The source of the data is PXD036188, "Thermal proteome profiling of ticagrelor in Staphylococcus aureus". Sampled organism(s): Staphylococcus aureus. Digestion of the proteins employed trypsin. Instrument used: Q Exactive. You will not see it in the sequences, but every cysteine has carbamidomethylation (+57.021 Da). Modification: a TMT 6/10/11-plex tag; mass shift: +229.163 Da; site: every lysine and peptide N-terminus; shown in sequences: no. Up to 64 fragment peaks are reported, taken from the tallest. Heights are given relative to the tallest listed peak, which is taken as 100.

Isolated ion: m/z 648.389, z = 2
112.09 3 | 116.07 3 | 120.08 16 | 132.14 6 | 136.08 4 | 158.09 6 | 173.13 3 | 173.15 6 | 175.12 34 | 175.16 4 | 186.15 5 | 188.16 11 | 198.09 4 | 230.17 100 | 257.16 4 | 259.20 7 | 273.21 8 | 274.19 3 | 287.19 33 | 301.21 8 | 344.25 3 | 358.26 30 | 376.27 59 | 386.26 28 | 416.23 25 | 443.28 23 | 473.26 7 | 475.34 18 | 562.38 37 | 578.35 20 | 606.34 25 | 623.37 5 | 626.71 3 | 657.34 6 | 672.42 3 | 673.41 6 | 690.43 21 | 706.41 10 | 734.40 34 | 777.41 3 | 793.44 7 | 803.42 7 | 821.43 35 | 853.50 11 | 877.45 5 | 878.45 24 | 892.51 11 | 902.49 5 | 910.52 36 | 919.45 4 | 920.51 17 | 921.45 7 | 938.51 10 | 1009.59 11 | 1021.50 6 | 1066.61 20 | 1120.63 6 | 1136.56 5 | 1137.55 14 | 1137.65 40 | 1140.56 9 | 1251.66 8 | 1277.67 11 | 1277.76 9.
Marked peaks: imm Y (136.08), whole tag (230.17), a1+ (259.20), b1+ (287.19), a2+ (358.26), y1+ (376.27), b2+ (386.26), b3+ (443.28), y2+ (475.34), y3+ (562.38), a4+ (578.35), b4+ (606.34), y4-H2O+ (672.42), y4-NH3+ (673.41), y4+ (690.43), a5+ (706.41), b5+ (734.40), a6+ (793.44), b6-H2O+ (803.42), b6+ (821.43), y5+ (853.50), y6-H2O+ (892.51), b7-H2O+ (902.49), y6+ (910.52), y7+ (1009.59)
Best hit: GVGYQSVK [confident]
Modifications: only the fixed ones; Elemental formula: C53[13C]8H100N12[15N]2O16; Calculated mass: 1294.7651 Da; Bond coverage: 7 of 7; Protein match: DNA polymerase III subunit alpha (dnaE, P63979); Protein's organism: Staphylococcus aureus; Order taken from the database: none